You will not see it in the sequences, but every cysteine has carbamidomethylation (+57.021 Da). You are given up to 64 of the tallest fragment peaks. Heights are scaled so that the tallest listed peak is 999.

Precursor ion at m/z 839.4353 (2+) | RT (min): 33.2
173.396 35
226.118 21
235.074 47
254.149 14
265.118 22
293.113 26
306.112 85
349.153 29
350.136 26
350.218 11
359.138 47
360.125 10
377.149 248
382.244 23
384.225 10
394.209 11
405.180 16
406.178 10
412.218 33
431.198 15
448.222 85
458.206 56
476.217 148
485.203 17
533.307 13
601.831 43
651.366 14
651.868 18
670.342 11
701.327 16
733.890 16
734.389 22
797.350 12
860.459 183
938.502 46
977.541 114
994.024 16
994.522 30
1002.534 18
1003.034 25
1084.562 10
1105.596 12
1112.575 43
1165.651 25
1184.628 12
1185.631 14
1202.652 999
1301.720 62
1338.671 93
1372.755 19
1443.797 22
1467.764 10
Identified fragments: 533.31 (y5) | 977.54 (y9) | 1105.60 (y10) | 1202.65 (y11) | 601.83 (y11 2+) | 1301.72 (y12) | 651.37 (y12 2+) | 1372.76 (y13) | 1443.80 (y14) | 235.07 (b2) | 306.11 (b3) | 377.15 (b4) | 476.22 (b5) | 701.33 (b7) | 1185.63 (y11-NH3) | 359.14 (b4-H2O) | 412.22 (b5-CH4SO) | 458.21 (b5-H2O) | 349.15 (a4) | 448.22 (a5) | 226.12 (internal-PQ) | 651.87 (y12 2+ 13C)
Best candidate: SM[Oxidation]AAVPQPSFIASSLR
Est. probability: 90%
Mods: oxidation on M2
Molecular formula: C73H120N20O23S
Calculated mass: 1676.8556 Da
Precursor error: +0.3 ppm
Bonds covered: 7 of 15
Protein match: AhpC/TSA family protein (FEAC_19460, A0A0D8FT96)
Position in protein: 257-272
Protein's organism: Ferrimicrobium acidiphilum
Observed mass: 1676.856 Da
Stretches of unproven order: S1-M2, P8-I11, A12-R16

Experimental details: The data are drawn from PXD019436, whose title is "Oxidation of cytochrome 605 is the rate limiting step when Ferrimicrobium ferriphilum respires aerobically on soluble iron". The analysed material came from Ferrimicrobium acidiphilum DSM 19497. The sample: run type: fraction series; strain: DSM 19497; material: cells; fraction: basic reverse phase fraction 11. Proteins were cut into peptides with trypsin. Acquired on Orbitrap Fusion with HCD.